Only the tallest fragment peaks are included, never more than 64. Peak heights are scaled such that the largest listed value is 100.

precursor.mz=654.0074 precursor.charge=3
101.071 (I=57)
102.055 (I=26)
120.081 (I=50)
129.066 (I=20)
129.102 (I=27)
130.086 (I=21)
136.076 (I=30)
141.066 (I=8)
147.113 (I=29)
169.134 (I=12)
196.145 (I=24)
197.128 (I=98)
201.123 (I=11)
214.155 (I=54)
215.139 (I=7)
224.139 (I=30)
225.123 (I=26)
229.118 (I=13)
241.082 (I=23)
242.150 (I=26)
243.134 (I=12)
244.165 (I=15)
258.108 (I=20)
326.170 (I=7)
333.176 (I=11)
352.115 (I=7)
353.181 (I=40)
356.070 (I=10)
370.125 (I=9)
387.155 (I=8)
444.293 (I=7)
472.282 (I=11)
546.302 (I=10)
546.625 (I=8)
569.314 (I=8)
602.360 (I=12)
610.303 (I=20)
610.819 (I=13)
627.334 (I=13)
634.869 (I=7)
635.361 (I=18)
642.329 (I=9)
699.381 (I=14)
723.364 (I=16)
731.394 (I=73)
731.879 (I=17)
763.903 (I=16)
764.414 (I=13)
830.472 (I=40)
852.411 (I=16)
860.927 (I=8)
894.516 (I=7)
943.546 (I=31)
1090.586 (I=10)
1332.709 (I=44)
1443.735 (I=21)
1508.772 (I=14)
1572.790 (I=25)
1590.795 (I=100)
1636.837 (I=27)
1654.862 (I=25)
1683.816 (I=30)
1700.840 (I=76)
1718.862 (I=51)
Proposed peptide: QLQEELEM(+15.99)LVERLGEK
ID confidence: 99%
Mods: oxidation on M8; Calculated monoisotopic mass: 1958.9983 Da; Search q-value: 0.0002; Protein: 26S proteasome non-ATPase regulatory subunit 2 (psmd2, Q6PHK7); Location: 41-56; Organism: Danio rerio; Order taken from the database: Q1-L2, L6-E7, R12-L13, G14-E15
Fragment assignments:
m/z 101.071: a1
m/z 102.055: imm. E
m/z 129.102: y1-H2O
m/z 130.086: y1-NH3
m/z 147.113: y1
m/z 201.123: int VE-CO
m/z 214.155: a2
m/z 215.139: int EL-CO
m/z 224.139: b2-H2O
m/z 225.123: b2-NH3
m/z 229.118: int VE
m/z 242.150: b2
m/z 243.134: int EL
m/z 258.108: int QE
m/z 333.176: y3
m/z 353.181: b3-NH3
m/z 472.282: y8++
m/z 602.360: y5
m/z 723.364: b6-H2O
m/z 731.394: y6
m/z 830.472: y7
m/z 852.411: b7-H2O
m/z 943.546: y8
m/z 1090.586: y9
m/z 1332.709: y11
m/z 1443.735: y12-H2O
m/z 1572.790: y13-H2O
m/z 1590.795: y13
m/z 1654.862: y14-CH4SO
m/z 1700.840: y14-H2O
m/z 1718.862: y14

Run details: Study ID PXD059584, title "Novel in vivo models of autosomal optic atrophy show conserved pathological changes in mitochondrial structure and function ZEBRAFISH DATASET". Sampled organism(s): Danio rerio. Protease used: trypsin. Data acquired on Q Exactive. Fragments with a clear isotope pattern were recalculated as singly charged ions.